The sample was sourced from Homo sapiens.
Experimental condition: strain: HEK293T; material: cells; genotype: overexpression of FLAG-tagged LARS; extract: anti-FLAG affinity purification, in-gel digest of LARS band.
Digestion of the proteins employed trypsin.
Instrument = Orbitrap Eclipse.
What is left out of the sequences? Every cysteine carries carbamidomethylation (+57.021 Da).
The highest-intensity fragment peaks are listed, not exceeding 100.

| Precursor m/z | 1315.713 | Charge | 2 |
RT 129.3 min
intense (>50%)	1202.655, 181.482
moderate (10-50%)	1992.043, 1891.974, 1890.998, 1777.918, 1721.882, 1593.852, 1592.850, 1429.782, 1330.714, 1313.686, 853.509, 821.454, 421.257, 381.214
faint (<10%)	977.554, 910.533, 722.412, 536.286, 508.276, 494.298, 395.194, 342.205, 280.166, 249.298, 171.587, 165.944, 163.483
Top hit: LLDPSITLGQYVQPQGVSVVDFVR
Confidence in the match: 99%
Modified residues: none; Elemental formula: C120H192N30O36; Calculated monoisotopic mass: 2629.4116 Da; Share of listed intensity explained: 73%; Backbone bonds with an ion: 13 of 23; From protein: Elongation factor Ts, mitochondrial (TSFM, P43897); Location: 289-312; Protein's organism: Homo sapiens; Measured neutral mass: 2629.411 Da; Cleavage: one end was not made by the enzyme
Interpreted peaks: 342.205: b3, 421.257: y3, 508.276: b5-H2O, 536.286: y4, 722.412: b7-H2O, 821.454: y7, 853.509: b8, 910.533: b9, 977.554: y9, 1202.655: y11, 1313.686: y12-NH3, 1330.714: y12, 1429.782: y13, 1592.850: y14, 1593.852: y14 iso1, 1777.918: y16, 1890.998: y17, 1992.043: y18